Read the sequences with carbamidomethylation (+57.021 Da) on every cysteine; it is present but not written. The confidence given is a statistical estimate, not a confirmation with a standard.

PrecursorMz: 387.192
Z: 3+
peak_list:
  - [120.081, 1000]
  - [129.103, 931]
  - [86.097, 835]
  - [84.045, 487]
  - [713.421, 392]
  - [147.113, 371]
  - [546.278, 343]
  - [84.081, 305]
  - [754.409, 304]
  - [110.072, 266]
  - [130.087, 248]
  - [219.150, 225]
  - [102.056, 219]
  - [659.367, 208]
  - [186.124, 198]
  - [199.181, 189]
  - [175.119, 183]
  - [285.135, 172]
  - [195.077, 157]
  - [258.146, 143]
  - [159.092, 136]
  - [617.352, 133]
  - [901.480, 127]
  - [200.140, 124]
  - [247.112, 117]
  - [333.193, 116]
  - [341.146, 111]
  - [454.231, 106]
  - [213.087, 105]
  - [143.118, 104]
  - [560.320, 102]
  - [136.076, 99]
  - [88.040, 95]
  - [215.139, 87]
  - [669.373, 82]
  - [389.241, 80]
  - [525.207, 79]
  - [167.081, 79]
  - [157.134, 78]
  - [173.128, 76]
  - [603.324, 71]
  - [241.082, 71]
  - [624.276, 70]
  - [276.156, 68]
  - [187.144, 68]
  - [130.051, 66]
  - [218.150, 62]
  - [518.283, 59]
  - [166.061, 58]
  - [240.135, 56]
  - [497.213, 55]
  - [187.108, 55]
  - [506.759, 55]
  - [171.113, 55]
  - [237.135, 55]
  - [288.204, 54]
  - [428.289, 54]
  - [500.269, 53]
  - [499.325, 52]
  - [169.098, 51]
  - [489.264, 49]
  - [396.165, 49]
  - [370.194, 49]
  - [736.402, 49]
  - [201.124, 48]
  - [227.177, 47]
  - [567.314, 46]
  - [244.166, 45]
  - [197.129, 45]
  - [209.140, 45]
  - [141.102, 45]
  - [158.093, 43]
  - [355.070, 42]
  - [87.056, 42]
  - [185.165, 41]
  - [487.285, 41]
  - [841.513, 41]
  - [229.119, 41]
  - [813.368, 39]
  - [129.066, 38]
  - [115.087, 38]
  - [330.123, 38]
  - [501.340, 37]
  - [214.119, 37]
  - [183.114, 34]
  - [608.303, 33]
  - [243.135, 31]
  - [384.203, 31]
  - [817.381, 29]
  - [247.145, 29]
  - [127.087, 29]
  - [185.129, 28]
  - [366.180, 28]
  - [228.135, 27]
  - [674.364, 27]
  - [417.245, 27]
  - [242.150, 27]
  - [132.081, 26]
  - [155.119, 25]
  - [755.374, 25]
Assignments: {"84.045": "imm E-H2O", "84.081": "imm K-NH3", "86.097": "imm L/I", "102.056": "a1", "110.072": "imm H", "120.081": "imm F", "129.103": "y1-H2O", "130.087": "y1-NH3", "147.113": "y1", "241.082": "b2-H2O", "258.146": "y2-H2O", "276.156": "y2", "366.180": "HVE internal", "384.203": "FHV internal", "389.241": "y3", "500.269": "y4-H2O", "506.759": "y8-H2O^2", "518.283": "y4", "525.207": "b4-H2O", "617.352": "y5", "624.276": "b5-H2O", "736.402": "y6-H2O", "754.409": "y6", "901.480": "y7"}
Top hit: EEFHVELEK
Chance of being right: 0.99
Mods: none
Chemical formula: C52H78N12O18
Bond coverage: 7 of 8
Taxon: Sordaria macrospora
Order not shown by the fragments: none

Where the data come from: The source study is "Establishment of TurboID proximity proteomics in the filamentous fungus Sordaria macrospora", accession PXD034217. In terms of species, the sample is from Sordaria macrospora. Digest: trypsin. Data acquired on Q Exactive HF. Fragment m/z values are singly charged equivalents where a charge could be assigned, and as recorded otherwise.